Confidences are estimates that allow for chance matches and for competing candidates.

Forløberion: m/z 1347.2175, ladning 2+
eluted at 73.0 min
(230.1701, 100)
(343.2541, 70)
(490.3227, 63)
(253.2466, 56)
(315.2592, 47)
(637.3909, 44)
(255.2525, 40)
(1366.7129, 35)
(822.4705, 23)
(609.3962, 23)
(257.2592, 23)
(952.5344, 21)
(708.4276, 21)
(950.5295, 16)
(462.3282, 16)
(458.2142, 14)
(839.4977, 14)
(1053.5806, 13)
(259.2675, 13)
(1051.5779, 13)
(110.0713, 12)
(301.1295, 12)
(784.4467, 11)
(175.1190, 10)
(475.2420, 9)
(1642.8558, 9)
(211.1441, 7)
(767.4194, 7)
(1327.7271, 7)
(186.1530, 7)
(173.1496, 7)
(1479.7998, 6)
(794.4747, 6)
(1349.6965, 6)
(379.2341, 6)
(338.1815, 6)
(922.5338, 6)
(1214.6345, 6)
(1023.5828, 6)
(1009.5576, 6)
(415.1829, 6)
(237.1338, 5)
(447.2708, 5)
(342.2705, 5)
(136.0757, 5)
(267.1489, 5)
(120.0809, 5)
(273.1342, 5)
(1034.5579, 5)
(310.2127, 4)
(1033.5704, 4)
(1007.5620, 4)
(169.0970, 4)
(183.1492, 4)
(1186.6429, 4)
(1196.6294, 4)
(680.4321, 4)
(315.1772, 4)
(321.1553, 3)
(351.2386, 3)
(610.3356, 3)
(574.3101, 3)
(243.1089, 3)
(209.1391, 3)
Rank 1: (tmt)-IFFANQTYLPSETPAPLVHYR
Confidence: very high
Alternative assignments: none found
Mods: a TMT 6/10/11-plex tag on the N-terminus
Monoisotopic mass: 2692.4216 Da
Mass error: -0.4 ppm
Share of listed intensity explained: 80%
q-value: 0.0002
Neutral mass: 2692.420 Da
Order not shown by the fragments: P10-E12, P14-A15, P16-L17
Marked peaks:
(230.1701, 100) [cleaved tag]
(343.2541, 70) [b1]
(490.3227, 63) [b2]
(253.2466, 56) [n/a]
(315.2592, 47) [a1]
(637.3909, 44) [b3]
(255.2525, 40) [n/a]
(1366.7129, 35) [y12]
(822.4705, 23) [b5]
(609.3962, 23) [a3]
(257.2592, 23) [n/a]
(952.5344, 21) [y8]
(708.4276, 21) [b4]
(950.5295, 16) [b6]
(462.3282, 16) [a2]
(458.2142, 14) [y3-NH3]
(839.4977, 14) [n/a]
(1053.5806, 13) [y9]
(259.2675, 13) [n/a]
(1051.5779, 13) [b7]
(110.0713, 12) [immonium H]
(301.1295, 12) [HY internal]
(784.4467, 11) [y6]
(175.1190, 10) [y1]
(475.2420, 9) [y3]
(1642.8558, 9) [y14]
(211.1441, 7) [LP internal]
(767.4194, 7) [y6-NH3]
(1327.7271, 7) [b9]
(186.1530, 7) [n/a]
(173.1496, 7) [n/a]
(1479.7998, 6) [y13]
(794.4747, 6) [a5]
(1349.6965, 6) [y12-NH3]
(379.2341, 6) [PAPL internal]
(338.1815, 6) [y2]
(922.5338, 6) [a6]
(1214.6345, 6) [b8]
(1023.5828, 6) [a7]
(1009.5576, 6) [n/a]
(415.1829, 6) [PSET internal]
(237.1338, 5) [VH internal]
(447.2708, 5) [PLVH internal]
(342.2705, 5) [n/a]
(136.0757, 5) [immonium Y]
(267.1489, 5) [n/a]
(120.0809, 5) [immonium F]
(273.1342, 5) [HY-CO internal]
(1034.5579, 5) [b7-NH3]
(310.2127, 4) [PLV internal]
(1033.5704, 4) [b7-H2O]
(1007.5620, 4) [n/a]
(169.0970, 4) [PA internal]
(183.1492, 4) [LP-CO internal]
(1186.6429, 4) [a8]
(1196.6294, 4) [b8-H2O]
(680.4321, 4) [a4]
(315.1772, 4) [n/a]
(321.1553, 3) [y2-NH3]
(351.2386, 3) [n/a]
(610.3356, 3) [PLVHY internal]
(574.3101, 3) [y4]
(243.1089, 3) [NQ internal]
(209.1391, 3) [VH-CO internal]

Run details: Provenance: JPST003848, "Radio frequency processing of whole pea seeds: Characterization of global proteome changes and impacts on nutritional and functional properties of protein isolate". The sample comes from Lathyrus oleraceus subsp. oleraceus. Conditions of this sample: material: seed protein isolate. Peptides were generated by digestion with trypsin. Acquired on Q Exactive.